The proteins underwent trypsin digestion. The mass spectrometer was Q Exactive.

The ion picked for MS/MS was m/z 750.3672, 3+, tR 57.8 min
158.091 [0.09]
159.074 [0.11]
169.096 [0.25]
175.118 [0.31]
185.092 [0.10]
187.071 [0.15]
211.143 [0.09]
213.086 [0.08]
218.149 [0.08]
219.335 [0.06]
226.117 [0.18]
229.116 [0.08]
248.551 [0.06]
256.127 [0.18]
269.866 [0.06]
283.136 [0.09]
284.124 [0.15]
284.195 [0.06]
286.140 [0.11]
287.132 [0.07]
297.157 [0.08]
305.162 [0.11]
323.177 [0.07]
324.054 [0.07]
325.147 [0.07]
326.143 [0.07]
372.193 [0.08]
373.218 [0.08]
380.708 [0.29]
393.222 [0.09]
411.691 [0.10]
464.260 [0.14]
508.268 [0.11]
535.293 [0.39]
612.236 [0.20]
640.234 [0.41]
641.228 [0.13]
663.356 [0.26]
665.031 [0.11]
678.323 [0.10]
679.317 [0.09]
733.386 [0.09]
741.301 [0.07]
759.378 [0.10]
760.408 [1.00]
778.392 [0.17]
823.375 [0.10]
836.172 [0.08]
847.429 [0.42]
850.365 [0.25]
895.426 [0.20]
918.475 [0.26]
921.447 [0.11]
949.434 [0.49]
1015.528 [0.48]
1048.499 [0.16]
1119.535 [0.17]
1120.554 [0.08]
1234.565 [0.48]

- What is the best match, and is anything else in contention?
  DGGDTGHPIVVADPASPQAAAFR
Est. probability: 99%

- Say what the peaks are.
  158.091 y(1)-NH3, 159.074 int. TG, 169.096 int. PA, 175.118 y(1), 185.092 int. SP, 187.071 int. AD, 211.143 int. PI, 213.086 int. DP, 226.117 int. PQ, 256.127 int. PAS, 284.124 int. ADP, 286.140 int. VAD, 297.157 int. PQA, 305.162 y(2)-NH3, 372.193 y(7)-NH3++, 380.708 y(7)++, 393.222 y(3), 464.260 y(4), 508.268 y(10)++, 535.293 y(5), 612.236 a(7), 640.234 b(7), 663.356 y(6), 760.408 y(7), 847.429 y(8), 850.365 b(9), 918.475 y(9), 949.434 b(10), 1015.528 y(10), 1048.499 b(11), 1119.535 b(12), 1234.565 b(13)

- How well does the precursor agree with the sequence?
  The m/z calculates to 750.3697, so the error is -3.3 ppm.

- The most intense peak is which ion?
  The peak at m/z 760.408 is the ion y(7), which here means the last 7 residues (PQAAAFR), charge 1+.

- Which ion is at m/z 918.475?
  The signal at m/z 918.475 corresponds to y(9), namely the last 9 residues (ASPQAAAFR), charge 1+.